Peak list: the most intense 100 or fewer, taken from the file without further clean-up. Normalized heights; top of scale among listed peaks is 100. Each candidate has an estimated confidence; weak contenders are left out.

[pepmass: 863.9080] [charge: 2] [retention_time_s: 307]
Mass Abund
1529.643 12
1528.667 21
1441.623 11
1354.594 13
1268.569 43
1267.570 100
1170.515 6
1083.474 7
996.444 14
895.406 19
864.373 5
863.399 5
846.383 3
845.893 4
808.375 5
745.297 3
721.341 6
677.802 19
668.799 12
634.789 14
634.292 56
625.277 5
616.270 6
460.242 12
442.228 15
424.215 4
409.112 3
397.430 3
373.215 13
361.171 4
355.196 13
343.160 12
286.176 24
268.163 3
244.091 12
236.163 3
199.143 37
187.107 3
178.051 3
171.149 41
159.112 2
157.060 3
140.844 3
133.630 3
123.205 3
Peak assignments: 159.112: internal-VS-CO, 171.149: a2, 187.107: internal-VS, 199.143: b2, 268.163: b3-H2O, 286.176: b3, 355.196: b4-H2O, 361.171: internal-VSSS, 373.215: b4, 442.228: b5-H2O, 460.242: b5, 625.277: y13-H2O++, 634.292: y13++, 634.789: y13++ isotope, 668.799: y14-H2O++, 677.802: y14++, 721.341: y7, 808.375: y8, 895.406: y9, 996.444: y10, 1083.474: y11, 1170.515: y12, 1267.570: b14, 1268.569: b14 isotope, 1354.594: b15, 1441.623: y15, 1528.667: y16
ID: VVSSSPSSTSSSSSSPTR
Confidence: firm
Other possibilities: none
Theoretical neutral mass: 1725.8017 Da; Error: -0.1 ppm; Protein: Ras guanine nucleotide exchange factor glfB-like C-terminal domain-containing protein (DDB_G0282471, Q54SH1); Taxon: Dictyostelium discoideum

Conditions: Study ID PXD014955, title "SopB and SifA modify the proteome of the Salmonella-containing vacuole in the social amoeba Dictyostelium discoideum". The study's record names Dictyostelium discoideum and Salmonella enterica subsp. enterica serovar Typhimurium str. 14028S. Vacuole-enriched fractions run on NuPAGE 4-12% gel, each lane cut into 10 slices, reduced, alkylated, in-gel trypsin digestion, C18 desalting; nano-LC (EASY-nLC 1000, 15 cm C18, 30 min gradient) on Q Exactive Plus, DDA top-10 HCD. Conditions of this sample: fraction: gel slice 3. The sample was digested using trypsin. Spectra were acquired by HCD fragmentation.